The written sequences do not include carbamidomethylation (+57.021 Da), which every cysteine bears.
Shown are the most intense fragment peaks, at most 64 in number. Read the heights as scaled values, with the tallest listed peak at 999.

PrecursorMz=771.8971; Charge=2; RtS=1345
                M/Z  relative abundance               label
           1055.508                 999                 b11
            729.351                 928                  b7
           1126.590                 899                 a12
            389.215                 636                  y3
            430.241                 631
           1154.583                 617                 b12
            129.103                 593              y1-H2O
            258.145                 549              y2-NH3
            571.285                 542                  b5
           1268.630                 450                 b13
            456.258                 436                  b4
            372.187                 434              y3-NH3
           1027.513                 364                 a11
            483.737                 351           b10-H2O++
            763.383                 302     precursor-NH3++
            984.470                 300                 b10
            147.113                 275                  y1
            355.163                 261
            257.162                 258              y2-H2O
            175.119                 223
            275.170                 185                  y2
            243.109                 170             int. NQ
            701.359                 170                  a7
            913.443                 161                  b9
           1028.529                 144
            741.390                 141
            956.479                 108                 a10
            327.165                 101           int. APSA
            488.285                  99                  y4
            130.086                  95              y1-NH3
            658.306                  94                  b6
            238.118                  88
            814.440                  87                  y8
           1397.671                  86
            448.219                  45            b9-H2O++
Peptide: RALDDSAPSAAVNQK
How sure: very high
Protein match: CS domain-containing protein (LMXM_28_2170, E9B038)
Protein positions: 356-370
Measured neutral mass: 1541.780 Da

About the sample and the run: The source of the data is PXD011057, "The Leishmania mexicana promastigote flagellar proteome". Species of origin: Leishmania mexicana MHOM/GT/2001/U1103. Sample conditions: run type: fraction series; time: promastigote stage; material: deflagellated cell bodies; extract: detergent-soluble (1% octylglucoside supernatant); fraction: gel slice 3. Digestion enzyme: trypsin. The instrument in this experiment was Q Exactive.